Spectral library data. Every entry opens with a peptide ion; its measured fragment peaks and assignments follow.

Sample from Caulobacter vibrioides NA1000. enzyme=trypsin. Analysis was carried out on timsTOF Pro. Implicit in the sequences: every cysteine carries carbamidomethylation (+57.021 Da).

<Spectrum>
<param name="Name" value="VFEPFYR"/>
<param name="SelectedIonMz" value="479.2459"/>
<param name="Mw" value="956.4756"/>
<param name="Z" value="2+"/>
<mass>582.306 711.344 713.353 858.413 703.409 614.291 840.470 443.802 565.281 485.255 844.400 569.340 694.336 369.802 467.216 219.148 489.272 582.272 693.335 277.119 602.359 320.169 197.127 602.346 338.177 703.382 430.659 553.735 421.679 715.478 256.127 846.412 283.637 513.701 474.695 391.690 433.912 467.230 411.759 626.786 419.196 249.116 482.273 470.265 292.159 414.195 534.317 211.117 953.556 424.158 635.390 711.370 636.384 711.304 420.282 619.391 286.131 349.191 477.283 498.204 343.198 560.841 612.365 260.198</mass>
<ab>1.00 0.50 0.44 0.42 0.25 0.15 0.14 0.11 0.11 0.11 0.10 0.09 0.08 0.07 0.07 0.07 0.06 0.06 0.06 0.06 0.05 0.05 0.05 0.04 0.04 0.04 0.04 0.04 0.04 0.03 0.03 0.03 0.03 0.03 0.03 0.03 0.03 0.03 0.03 0.03 0.03 0.03 0.03 0.03 0.03 0.03 0.03 0.03 0.03 0.03 0.03 0.03 0.03 0.03 0.03 0.03 0.02 0.02 0.02 0.02 0.02 0.02 0.02 0.02</ab>
<ion>"y4" "y5" "" "y6" "" "" "" "" "y4-NH3" "y3" "" "" "" "" "" "a2" "" "" "y5-H2O" "internal-FE" "" "y2-H2O" "" "" "y2" "" "" "" "" "" "" "" "" "" "" "" "" "" "" "" "" "" "" "" "" "" "" "" "" "" "" "" "" "" "" "" "" "" "" "" "" "" "" ""</ion>
</Spectrum>
Probability: 99%

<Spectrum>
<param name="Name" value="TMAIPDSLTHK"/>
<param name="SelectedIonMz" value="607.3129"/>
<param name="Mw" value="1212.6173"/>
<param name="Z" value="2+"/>
<mass>798.417 797.402 385.222 329.184 390.713 455.755 579.309 798.395 517.242 300.121 556.324 304.131 671.385 688.408 399.210 233.097 798.255 417.217 215.072 585.331 765.370 982.534 927.562 488.280 981.532 1028.499 630.331 797.432 1174.624 910.502 1140.502 567.328</mass>
<ab>1.00 0.87 0.60 0.47 0.44 0.40 0.38 0.38 0.35 0.33 0.33 0.32 0.32 0.30 0.30 0.29 0.29 0.28 0.25 0.25 0.23 0.23 0.19 0.17 0.16 0.16 0.15 0.15 0.13 0.11 0.11 0.10</ab>
<ion>"" "y7" "y3" "" "" "y8 2+" "" "" "" "internal-PDS" "" "b3" "" "" "y7 2+" "b2" "" "b4" "" "y5" "" "" "" "" "y9" "" "" "" "" "y8" "" "y5-H2O"</ion>
</Spectrum>
Probability: 99%